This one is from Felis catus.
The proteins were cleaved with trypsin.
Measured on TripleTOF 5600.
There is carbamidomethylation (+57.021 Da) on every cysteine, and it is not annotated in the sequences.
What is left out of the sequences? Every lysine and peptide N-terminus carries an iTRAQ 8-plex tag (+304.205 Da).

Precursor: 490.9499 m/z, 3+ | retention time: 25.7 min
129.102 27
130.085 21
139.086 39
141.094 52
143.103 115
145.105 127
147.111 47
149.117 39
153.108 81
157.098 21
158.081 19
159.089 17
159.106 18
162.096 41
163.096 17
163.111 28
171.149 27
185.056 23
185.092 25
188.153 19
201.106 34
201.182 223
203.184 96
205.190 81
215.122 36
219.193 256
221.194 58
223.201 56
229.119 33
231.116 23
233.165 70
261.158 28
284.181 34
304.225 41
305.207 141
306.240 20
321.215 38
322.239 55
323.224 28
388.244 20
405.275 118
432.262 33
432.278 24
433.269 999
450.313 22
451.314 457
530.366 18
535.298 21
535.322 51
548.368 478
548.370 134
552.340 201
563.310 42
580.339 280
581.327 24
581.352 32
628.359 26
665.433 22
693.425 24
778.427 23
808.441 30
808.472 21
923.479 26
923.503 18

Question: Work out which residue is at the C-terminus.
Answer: Lysine (K).

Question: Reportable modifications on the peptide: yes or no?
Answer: None to report.

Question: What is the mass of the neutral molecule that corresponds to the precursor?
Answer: Multiplying (m/z − 1.00728) by 3 gives a neutral mass of 1469.828 Da.

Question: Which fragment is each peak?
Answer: 451.31 is y1+ | 548.37 is y2+ | 778.43 is y4+ | 433.27 is b1+ | 580.34 is b2+ | 693.43 is b3+ | 808.44 is b4+ | 923.48 is b5+ | 563.31 is b2-NH3+ | 405.28 is a1+ | 552.34 is a2+ | 665.43 is a3+ | 229.12 is internal LD | 233.17 is internal FL-CO | 261.16 is internal FL

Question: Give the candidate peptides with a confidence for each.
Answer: {"QFLDDPK": "very high, 99%"}

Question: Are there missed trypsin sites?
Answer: The peptide contains none.

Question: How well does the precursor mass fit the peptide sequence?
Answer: The computed m/z is 490.9519; the error is therefore -4.1 ppm.

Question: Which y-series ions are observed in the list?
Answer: y1, y2 and y4.

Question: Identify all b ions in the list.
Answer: b1, b2, b3, b4 and b5.